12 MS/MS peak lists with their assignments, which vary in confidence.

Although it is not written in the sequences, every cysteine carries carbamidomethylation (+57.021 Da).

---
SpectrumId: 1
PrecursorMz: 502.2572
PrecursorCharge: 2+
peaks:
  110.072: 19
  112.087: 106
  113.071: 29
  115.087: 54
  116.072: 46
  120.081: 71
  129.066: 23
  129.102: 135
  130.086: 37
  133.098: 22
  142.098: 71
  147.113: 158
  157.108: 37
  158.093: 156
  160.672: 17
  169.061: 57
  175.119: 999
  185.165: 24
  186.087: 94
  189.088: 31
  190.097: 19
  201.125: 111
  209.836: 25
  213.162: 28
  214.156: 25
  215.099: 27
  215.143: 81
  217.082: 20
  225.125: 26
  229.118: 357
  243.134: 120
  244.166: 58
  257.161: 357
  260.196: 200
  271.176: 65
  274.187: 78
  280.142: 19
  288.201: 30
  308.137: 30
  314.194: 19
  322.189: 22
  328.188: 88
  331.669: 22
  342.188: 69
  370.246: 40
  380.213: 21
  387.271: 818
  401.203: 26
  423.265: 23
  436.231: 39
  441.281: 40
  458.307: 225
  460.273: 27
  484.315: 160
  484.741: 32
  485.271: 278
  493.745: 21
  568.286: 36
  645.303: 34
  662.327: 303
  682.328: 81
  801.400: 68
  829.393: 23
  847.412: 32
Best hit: GQRPENFR
How sure: very strong
Monoisotopic mass: 1002.4995 Da
Mass error: +0.3 ppm
Explained intensity: 36%
Bond coverage: 5 of 7
Organism: Rattus norvegicus
Measured neutral mass: 1002.500 Da
Marked peaks:
* 175.12 = y1
* 662.33 = y5
* 158.09 = a2
* 112.09 = imm(R-17)
* 186.09 = b2
* 682.33 = b6
* 120.08 = imm(F)
* 342.19 = b3
* 801.40 = y6-17
* 169.06 = b2-17
* 436.23 = y3
* 157.11 = y1-18
* 568.29 = b5
* 645.30 = y5-17
* 401.20 = y6-17(2+)
* 829.39 = b7
* 322.19 = y2
* 331.67 = y5(2+)
* 493.75 = p-17(2+)
* 314.19 = a3

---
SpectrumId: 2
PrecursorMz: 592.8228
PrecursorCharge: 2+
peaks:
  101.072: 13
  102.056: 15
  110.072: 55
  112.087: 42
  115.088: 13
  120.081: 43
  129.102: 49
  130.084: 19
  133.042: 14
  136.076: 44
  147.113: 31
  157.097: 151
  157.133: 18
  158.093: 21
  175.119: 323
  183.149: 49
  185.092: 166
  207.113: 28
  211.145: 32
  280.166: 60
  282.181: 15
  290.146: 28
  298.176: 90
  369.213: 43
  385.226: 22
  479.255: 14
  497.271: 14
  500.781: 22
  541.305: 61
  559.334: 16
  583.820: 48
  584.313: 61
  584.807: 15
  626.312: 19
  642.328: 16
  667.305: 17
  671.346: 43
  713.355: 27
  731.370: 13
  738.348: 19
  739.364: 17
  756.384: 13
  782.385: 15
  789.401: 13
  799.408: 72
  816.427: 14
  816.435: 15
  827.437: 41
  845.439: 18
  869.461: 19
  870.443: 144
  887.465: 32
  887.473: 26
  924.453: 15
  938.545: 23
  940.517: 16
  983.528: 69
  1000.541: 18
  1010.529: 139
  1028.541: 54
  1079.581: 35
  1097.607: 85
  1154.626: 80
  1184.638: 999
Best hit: QLPASREEVR
How sure: weak
Measured neutral mass: 1183.631 Da
Marked peaks:
* 1184.64 = p
* 175.12 = y1
* 1010.53 = b9
* 584.31 = p-17(2+)
* 583.82 = p-18(2+)
* 671.35 = y5-17
* 112.09 = imm(R-17)
* 385.23 = y3-18
* 158.09 = y1-17
* 102.06 = imm(E)
* 479.26 = b5-18
* 497.27 = b5
* 101.07 = a1

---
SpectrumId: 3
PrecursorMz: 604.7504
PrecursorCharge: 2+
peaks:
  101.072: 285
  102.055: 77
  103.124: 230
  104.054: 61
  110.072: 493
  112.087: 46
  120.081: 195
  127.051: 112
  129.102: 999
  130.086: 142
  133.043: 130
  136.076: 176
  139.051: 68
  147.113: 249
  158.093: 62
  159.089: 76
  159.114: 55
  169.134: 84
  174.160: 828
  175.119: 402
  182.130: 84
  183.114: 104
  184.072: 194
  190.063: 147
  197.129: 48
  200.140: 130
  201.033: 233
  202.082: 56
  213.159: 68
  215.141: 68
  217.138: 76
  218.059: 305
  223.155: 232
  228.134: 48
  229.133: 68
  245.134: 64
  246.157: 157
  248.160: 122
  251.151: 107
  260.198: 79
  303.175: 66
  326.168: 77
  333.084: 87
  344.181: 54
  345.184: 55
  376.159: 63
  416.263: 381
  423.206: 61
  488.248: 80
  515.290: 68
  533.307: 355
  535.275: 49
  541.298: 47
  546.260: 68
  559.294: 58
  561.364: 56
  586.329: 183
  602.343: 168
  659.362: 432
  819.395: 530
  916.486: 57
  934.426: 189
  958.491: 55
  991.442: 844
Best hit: GCGDCGWGLAR
How sure: very strong
Monoisotopic mass: 1207.4863 Da
Mass error: -0.0 ppm
Explained intensity: 36%
Bond coverage: 8 of 10
Organism: Rattus norvegicus
Measured neutral mass: 1207.486 Da
Marked peaks:
* 991.44 = y9
* 819.40 = y7
* 659.36 = y6
* 175.12 = y1
* 416.26 = y4
* 218.06 = b2
* 934.43 = y8
* 602.34 = y5
* 246.16 = y2
* 190.06 = a2
* 133.04 = imm(C(cam))
* 333.08 = internal CGD
* 159.09 = imm(W)
* 229.13 = y2-17
* 158.09 = y1-17
* 112.09 = imm(R-17)

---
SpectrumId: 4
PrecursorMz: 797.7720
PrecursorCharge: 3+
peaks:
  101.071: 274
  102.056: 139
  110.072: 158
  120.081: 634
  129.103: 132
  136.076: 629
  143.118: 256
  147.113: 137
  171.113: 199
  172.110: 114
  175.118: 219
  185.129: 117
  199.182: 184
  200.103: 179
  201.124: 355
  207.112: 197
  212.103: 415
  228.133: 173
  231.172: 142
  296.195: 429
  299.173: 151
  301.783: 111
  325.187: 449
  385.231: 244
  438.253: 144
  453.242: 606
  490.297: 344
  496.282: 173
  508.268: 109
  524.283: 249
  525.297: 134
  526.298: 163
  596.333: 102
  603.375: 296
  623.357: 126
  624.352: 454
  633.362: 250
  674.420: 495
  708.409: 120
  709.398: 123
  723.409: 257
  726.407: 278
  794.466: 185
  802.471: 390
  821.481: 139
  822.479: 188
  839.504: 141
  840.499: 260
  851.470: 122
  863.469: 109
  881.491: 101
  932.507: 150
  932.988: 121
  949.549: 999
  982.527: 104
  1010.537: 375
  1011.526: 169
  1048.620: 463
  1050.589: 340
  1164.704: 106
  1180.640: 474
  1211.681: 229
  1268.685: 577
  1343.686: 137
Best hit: LRDPAAVASELGYVFQAITLTR
How sure: very strong
Monoisotopic mass: 2390.2958 Da
Mass error: -0.7 ppm
Explained intensity: 54%
Bond coverage: 14 of 21
Organism: Rattus norvegicus
Measured neutral mass: 2390.294 Da
Marked peaks:
* 949.55 = y8
* 120.08 = imm(F)
* 136.08 = imm(Y)
* 1268.69 = y11
* 674.42 = y6
* 1180.64 = b12
* 1048.62 = y9
* 624.35 = b6
* 802.47 = y7
* 1010.54 = b10
* 490.30 = y4
* 603.38 = y5
* 101.07 = imm(Q)
* 723.41 = b7
* 143.12 = internal AV-28
* 1211.68 = y10
* 175.12 = y1
* 171.11 = internal AV
* 794.47 = b8
* 200.10 = internal QA
* 932.51 = y8-17
* 102.06 = imm(E)
* 1343.69 = b13
* 185.13 = internal AI
* 863.47 = b9-18
* 982.53 = a10
* 881.49 = b9

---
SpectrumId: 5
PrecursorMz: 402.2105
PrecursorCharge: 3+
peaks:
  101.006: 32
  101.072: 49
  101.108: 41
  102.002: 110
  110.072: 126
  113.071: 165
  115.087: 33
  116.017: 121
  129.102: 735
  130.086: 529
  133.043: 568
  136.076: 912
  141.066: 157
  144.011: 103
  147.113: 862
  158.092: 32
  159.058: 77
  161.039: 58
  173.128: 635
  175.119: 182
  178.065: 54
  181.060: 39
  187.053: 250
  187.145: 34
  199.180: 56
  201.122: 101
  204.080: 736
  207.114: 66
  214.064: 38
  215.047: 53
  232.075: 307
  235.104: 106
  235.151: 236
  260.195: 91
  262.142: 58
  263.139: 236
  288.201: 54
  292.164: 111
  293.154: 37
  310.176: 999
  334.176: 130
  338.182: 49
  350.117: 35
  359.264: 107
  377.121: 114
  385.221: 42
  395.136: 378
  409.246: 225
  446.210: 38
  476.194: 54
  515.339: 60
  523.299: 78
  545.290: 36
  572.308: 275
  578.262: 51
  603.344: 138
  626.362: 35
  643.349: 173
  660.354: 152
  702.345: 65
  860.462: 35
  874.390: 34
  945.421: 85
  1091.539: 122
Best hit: LSISREEQDK
How sure: very strong
Monoisotopic mass: 1203.6095 Da
Mass error: +0.1 ppm
Explained intensity: 27%
Bond coverage: 5 of 9
Organism: Rattus norvegicus
Measured neutral mass: 1203.610 Da
Marked peaks:
* 147.11 = y1
* 129.10 = y1-18
* 173.13 = a2
* 130.09 = y1-17
* 1091.54 = y9
* 201.12 = b2
* 262.14 = y2
* 101.07 = imm(Q)
* 101.11 = imm(K)
* 446.21 = y7(2+)
* 874.39 = y7-17

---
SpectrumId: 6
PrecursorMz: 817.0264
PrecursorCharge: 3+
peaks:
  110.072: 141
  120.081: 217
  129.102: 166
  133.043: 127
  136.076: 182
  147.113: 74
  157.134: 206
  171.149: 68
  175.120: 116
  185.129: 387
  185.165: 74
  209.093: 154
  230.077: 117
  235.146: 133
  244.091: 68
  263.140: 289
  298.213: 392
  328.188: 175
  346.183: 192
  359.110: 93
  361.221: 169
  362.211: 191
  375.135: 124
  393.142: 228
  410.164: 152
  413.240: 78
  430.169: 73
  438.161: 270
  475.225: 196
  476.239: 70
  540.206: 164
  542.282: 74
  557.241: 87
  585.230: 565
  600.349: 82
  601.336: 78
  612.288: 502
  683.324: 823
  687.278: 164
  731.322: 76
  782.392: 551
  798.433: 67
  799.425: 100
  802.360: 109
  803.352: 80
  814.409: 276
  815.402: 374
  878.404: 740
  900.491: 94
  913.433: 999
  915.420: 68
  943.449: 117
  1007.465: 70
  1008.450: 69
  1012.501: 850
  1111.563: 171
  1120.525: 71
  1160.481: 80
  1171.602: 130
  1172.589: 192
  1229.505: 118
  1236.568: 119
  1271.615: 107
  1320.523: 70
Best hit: QPDNFFAGGEDCVVMVAHENGR
How sure: strong
Monoisotopic mass: 2448.0587 Da
Mass error: -0.5 ppm
Explained intensity: 50%
Bond coverage: 10 of 21
Organism: Rattus norvegicus
Measured neutral mass: 2448.057 Da
Marked peaks:
* 913.43 = y8
* 1012.50 = y9
* 683.32 = y6
* 585.23 = b5-17
* 782.39 = y7
* 612.29 = y5
* 438.16 = b4-17
* 120.08 = imm(F)
* 475.23 = y4
* 346.18 = y3
* 1111.56 = y10
* 209.09 = b2-17
* 110.07 = imm(H)
* 133.04 = imm(C(cam))
* 375.14 = internal DCV
* 230.08 = internal DN
* 175.12 = y1
* 802.36 = b7-18
* 1271.62 = y11
* 1160.48 = b11-18
* 731.32 = b6-18
* 915.42 = y17-18(2+)
* 244.09 = internal EN

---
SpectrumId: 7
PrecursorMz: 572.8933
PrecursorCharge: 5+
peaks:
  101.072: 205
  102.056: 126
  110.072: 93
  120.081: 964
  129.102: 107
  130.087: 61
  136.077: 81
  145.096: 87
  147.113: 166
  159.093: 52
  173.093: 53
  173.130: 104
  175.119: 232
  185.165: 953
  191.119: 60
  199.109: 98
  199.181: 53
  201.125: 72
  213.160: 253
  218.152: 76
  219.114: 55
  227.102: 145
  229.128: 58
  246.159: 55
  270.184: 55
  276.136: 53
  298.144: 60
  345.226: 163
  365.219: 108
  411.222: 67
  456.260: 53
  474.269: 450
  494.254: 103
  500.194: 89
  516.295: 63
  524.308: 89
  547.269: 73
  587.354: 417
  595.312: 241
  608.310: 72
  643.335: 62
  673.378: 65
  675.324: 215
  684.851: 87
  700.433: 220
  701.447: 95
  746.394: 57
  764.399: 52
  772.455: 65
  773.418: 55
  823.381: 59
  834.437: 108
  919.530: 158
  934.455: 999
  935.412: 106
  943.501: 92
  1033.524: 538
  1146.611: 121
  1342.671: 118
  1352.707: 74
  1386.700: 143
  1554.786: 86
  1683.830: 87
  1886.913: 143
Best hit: IVEFHHSHIGQTPAESDFQLLEVAR
How sure: strong
Monoisotopic mass: 2859.4304 Da
Mass error: -0.1 ppm
Explained intensity: 58%
Bond coverage: 11 of 24
Organism: Rattus norvegicus
Measured neutral mass: 2859.430 Da
Marked peaks:
* 934.46 = b17-18(2+)
* 120.08 = imm(F)
* 185.17 = a2
* 474.27 = y4
* 587.35 = y5
* 213.16 = b2
* 175.12 = y1
* 700.43 = y6
* 101.07 = imm(Q)
* 345.23 = y3
* 1386.70 = b12
* 102.06 = imm(E)
* 199.11 = internal TP
* 110.07 = imm(H)
* 684.85 = b12-18(2+)
* 1683.83 = b15
* 1554.79 = b14
* 643.34 = b11(2+)
* 229.13 = y2-17
* 246.16 = y2
* 456.26 = y4-18
* 276.14 = internal FQ

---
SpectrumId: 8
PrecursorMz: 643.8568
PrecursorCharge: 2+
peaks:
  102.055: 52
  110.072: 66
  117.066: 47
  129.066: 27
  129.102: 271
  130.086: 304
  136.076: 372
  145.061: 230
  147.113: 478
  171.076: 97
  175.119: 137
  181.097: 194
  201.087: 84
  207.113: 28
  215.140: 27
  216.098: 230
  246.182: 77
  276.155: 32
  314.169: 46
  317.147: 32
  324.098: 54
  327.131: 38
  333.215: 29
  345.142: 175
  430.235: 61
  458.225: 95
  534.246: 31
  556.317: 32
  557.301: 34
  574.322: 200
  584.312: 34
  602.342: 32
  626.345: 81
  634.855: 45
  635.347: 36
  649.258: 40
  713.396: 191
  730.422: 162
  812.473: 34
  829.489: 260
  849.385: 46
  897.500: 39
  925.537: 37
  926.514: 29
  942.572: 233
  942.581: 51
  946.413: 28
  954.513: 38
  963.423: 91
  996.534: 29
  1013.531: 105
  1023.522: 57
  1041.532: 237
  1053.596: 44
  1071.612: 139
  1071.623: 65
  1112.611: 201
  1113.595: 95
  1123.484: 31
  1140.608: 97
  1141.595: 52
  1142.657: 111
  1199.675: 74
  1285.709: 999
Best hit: TVGEGLGRRWR
How sure: weak
Measured neutral mass: 1285.699 Da
Marked peaks:
* 1112.61 = b10
* 713.40 = y5-17
* 730.42 = y5
* 175.12 = y1
* 102.06 = imm(E)
* 634.86 = p-18(2+)
* 635.35 = p-17(2+)
* 557.30 = b6
* 926.51 = b9

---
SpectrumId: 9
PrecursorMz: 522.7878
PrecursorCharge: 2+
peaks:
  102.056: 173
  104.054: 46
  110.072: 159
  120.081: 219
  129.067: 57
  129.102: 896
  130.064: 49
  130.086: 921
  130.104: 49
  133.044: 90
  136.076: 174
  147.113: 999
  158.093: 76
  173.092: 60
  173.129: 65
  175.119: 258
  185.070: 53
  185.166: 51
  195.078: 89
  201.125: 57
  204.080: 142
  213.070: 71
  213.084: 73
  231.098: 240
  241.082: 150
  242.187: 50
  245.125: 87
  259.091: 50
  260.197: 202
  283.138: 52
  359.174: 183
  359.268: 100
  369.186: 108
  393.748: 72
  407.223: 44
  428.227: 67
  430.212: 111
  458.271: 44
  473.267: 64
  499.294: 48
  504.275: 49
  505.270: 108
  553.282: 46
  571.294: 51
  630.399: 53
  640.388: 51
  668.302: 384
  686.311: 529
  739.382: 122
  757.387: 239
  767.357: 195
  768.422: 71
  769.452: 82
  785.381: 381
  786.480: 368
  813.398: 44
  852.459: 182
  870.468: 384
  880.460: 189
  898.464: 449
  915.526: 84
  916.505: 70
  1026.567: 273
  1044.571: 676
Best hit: EEGVRDVLK
How sure: very strong
Monoisotopic mass: 1043.5611 Da
Mass error: -0.1 ppm
Explained intensity: 70%
Bond coverage: 7 of 8
Organism: Rattus norvegicus
Measured neutral mass: 1043.561 Da
Marked peaks:
* 147.11 = y1
* 130.09 = y1-17
* 129.10 = y1-18
* 1044.57 = p
* 686.31 = b6
* 898.46 = b8
* 668.30 = b6-18
* 870.47 = a8
* 785.38 = b7
* 786.48 = y7
* 231.10 = a2
* 757.39 = a7
* 260.20 = y2
* 767.36 = b7-18
* 880.46 = b8-18
* 102.06 = a1
* 241.08 = b2-18
* 359.27 = y3
* 915.53 = y8
* 769.45 = y7-17
* 393.75 = y7(2+)
* 428.23 = internal GVRD
* 630.40 = y5
* 571.29 = b5
* 259.09 = b2
* 242.19 = y2-18
* 130.10 = y1-18 M+1
* 553.28 = b5-18
* 458.27 = y8(2+)

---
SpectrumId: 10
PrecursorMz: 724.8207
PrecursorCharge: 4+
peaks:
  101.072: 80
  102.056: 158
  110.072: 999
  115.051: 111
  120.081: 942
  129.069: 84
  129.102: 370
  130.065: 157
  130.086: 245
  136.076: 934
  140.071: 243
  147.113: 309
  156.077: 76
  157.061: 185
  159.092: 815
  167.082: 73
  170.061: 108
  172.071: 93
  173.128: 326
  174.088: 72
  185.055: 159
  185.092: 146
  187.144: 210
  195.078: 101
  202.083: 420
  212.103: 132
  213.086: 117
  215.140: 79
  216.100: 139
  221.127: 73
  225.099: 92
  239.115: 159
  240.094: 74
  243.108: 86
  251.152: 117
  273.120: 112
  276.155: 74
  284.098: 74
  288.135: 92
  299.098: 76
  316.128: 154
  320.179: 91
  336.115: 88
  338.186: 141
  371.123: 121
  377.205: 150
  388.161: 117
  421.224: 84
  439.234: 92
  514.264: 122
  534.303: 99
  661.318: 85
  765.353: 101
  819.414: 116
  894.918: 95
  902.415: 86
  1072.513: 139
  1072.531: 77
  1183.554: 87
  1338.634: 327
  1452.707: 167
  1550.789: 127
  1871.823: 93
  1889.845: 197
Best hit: NTGGTGGDYAPAPGRDSSQSSDVSLPDCK
How sure: weak
Measured neutral mass: 2895.254 Da
Marked peaks:
* 136.08 = imm(Y)
* 129.10 = y1-18
* 147.11 = y1
* 130.09 = y1-17
* 216.10 = b2
* 273.12 = b3
* 101.07 = imm(Q)

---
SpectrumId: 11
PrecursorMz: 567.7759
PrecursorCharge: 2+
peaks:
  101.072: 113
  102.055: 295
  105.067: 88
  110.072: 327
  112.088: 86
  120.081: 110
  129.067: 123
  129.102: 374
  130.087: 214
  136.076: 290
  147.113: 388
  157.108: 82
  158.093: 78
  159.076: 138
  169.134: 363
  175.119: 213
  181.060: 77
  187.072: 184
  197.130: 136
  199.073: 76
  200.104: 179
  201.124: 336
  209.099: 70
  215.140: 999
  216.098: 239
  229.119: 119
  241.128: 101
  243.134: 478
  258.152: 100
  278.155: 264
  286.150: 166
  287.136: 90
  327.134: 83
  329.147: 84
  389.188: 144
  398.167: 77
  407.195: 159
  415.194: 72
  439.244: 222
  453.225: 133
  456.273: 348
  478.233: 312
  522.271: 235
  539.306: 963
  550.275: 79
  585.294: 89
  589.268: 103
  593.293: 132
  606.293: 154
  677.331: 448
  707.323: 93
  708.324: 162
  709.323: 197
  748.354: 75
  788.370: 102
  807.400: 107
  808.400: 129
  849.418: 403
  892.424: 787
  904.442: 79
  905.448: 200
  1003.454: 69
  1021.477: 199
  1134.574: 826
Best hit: IESQAQAEMK
How sure: very strong
Monoisotopic mass: 1133.5387 Da
Mass error: -1.3 ppm
Explained intensity: 41%
Bond coverage: 8 of 9
Measured neutral mass: 1133.537 Da
Marked peaks:
* 215.14 = a2
* 892.42 = y8
* 243.13 = b2
* 677.33 = y6
* 147.11 = y1
* 129.10 = y1-18
* 478.23 = y4
* 102.06 = imm(E)
* 278.16 = y2
* 130.09 = y1-17
* 1021.48 = y9
* 407.20 = y3
* 606.29 = y5
* 389.19 = y3-18
* 101.07 = imm(Q)
* 589.27 = y5-17
* 788.37 = y7-17
* 287.14 = internal SQA
* 329.15 = internal QAE
* 415.19 = internal SQAQ
* 1003.45 = y9-18

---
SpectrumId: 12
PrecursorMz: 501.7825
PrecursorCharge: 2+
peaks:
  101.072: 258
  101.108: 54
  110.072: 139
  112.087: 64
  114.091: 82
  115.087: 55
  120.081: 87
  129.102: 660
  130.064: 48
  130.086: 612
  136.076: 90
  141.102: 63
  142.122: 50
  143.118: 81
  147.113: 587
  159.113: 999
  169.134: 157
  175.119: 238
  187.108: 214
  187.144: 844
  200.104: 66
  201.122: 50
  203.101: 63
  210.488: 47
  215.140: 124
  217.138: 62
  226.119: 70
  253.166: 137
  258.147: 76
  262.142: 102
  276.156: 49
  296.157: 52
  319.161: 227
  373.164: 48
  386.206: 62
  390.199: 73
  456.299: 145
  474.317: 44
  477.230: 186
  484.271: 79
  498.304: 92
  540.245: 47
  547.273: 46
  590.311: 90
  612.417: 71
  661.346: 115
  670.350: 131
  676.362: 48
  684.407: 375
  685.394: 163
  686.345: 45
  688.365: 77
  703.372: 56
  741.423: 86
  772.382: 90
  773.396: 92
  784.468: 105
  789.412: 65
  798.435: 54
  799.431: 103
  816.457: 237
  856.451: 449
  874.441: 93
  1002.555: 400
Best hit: SVIRLDGDK
How sure: very strong
Monoisotopic mass: 1001.5506 Da
Mass error: -0.1 ppm
Explained intensity: 55%
Bond coverage: 6 of 8
Organism: Rattus norvegicus
Measured neutral mass: 1001.550 Da
Marked peaks:
* 159.11 = a2
* 129.10 = y1-18
* 130.09 = y1-17
* 147.11 = y1
* 856.45 = b8
* 1002.56 = p
* 684.41 = b6
* 816.46 = y7
* 319.16 = y3
* 187.11 = b2
* 456.30 = b4
* 799.43 = y7-17
* 262.14 = y2
* 498.30 = internal IRLD
* 741.42 = b7
* 112.09 = imm(R-17)
* 703.37 = y6
* 798.44 = y7-18
* 101.11 = imm(K)
* 547.27 = y5
* 686.35 = y6-17

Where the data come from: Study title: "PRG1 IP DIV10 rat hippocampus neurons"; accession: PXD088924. organism=Rattus norvegicus. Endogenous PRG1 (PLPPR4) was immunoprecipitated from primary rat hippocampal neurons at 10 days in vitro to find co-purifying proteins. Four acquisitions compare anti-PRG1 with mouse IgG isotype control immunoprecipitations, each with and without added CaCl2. enzyme=trypsin. Analysis was carried out on Q Exactive HF-X. Where isotope peaks gave a fragment's charge, it was converted to its singly charged m/z.